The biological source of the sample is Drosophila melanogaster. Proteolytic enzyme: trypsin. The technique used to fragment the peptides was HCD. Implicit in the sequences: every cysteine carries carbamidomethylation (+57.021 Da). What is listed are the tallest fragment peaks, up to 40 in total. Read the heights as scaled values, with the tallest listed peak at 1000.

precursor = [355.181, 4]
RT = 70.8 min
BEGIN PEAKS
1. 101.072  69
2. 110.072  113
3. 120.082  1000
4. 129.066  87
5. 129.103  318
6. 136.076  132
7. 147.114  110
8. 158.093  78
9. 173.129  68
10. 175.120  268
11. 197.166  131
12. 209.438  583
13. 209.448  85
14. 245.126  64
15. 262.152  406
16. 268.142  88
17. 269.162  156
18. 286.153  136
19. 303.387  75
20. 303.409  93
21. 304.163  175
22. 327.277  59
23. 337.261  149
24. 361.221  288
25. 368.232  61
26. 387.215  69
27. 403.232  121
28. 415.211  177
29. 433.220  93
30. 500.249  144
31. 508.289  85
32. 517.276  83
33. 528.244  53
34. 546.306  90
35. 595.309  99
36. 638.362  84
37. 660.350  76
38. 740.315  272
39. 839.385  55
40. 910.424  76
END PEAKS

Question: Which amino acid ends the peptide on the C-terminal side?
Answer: Arginine (R)

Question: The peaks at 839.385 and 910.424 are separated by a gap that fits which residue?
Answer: The difference is 71.039, which corresponds to alanine (A), residue mass 71.037.

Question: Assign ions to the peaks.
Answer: 110.072 is imm H, 120.082 is imm F, 136.076 is imm Y, 158.093 is y1-NH3, 175.120 is y1, 245.126 is y2-NH3, 262.152 is y2, 361.221 is y3, 508.289 is y4, 740.315 is b7, 839.385 is b8, 910.424 is b9

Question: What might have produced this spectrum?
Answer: SGHHSYAVAFVSR [secure, 99%]

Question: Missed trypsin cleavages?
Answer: No.

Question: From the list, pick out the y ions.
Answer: y1, y2, y3 and y4.

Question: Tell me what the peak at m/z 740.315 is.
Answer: The peak at m/z 740.315 is b7: the first 7 residues (SGHHSYA), charge 1+.